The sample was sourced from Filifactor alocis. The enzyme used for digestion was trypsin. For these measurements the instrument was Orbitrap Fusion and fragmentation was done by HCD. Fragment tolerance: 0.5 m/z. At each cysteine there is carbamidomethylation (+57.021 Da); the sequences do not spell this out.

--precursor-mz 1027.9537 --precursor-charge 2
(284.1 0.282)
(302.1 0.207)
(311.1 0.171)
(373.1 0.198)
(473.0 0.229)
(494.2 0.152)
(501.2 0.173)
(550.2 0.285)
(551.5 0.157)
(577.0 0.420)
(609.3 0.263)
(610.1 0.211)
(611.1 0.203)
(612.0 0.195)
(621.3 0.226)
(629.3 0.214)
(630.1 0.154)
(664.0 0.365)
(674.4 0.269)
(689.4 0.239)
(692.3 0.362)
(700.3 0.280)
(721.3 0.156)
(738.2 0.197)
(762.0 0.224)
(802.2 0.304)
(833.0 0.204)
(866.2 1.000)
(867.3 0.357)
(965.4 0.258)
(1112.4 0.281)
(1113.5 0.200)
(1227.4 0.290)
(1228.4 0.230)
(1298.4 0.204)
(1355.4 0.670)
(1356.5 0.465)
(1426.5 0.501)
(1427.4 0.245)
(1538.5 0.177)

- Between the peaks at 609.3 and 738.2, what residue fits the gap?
  Gap 128.9: glutamate (E), residue mass 129.0.

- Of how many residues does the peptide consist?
  Number of residues: 20.

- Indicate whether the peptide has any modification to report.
  Yes, it has oxidation on M17.

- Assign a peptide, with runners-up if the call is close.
  ATEAQQAGADFVGAEDM[+15.9949]AEK [99%]

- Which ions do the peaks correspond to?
    284.1 b3-H2O
  302.1 b3
  373.1 b4
  473.0 a5
  494.2 y4
  501.2 b5
  609.3 y5
  629.3 b6
  700.3 b7
  721.3 y6-NH3
  738.2 y6
  833.0 y16-H2O++
  866.2 y8
  867.3 y8 isotope
  965.4 y9
  1112.4 y10
  1113.5 y10 isotope
  1227.4 y11
  1228.4 y11 isotope
  1298.4 y12
  1355.4 y13
  1356.5 y13 isotope
  1426.5 y14
  1427.4 y14 isotope

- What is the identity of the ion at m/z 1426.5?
  Assignment for m/z 1426.5: y14, i.e. the last 14 residues (AGADFVGAEDMAEK), charge 1+.